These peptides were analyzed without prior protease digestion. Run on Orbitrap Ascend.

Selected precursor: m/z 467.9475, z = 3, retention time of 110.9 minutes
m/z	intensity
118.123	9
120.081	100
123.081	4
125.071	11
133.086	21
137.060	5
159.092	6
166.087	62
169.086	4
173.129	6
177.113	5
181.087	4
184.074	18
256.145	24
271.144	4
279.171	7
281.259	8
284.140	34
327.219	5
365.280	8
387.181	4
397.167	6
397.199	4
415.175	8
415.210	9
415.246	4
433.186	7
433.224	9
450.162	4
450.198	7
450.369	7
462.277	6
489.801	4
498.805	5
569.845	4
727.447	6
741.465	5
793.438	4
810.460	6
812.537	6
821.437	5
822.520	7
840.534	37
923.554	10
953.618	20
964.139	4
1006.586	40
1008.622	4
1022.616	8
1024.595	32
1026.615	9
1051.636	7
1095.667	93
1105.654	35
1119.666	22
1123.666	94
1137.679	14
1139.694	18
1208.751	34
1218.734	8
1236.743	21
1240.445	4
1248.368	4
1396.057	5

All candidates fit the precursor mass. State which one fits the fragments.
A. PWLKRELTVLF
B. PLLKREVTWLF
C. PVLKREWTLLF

Pick A, PWLKRELTVLF. How many b and y ions match? 9 for A, 4 for B and 4 for C.

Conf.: 99%
Peak identities: 166.087 y1; 279.171 y2; 284.140 b2; 810.460 b6; 923.554 b7; 462.277 b7++; 1024.595 b8; 1123.666 b9; 1236.743 b10; 793.438 b6-NH3; 1006.586 b8-H2O; 1105.654 b9-H2O; 1218.734 b10-H2O; 256.145 a2; 1095.667 a9; 1208.751 a10; 120.081 imm. F; 159.092 imm. W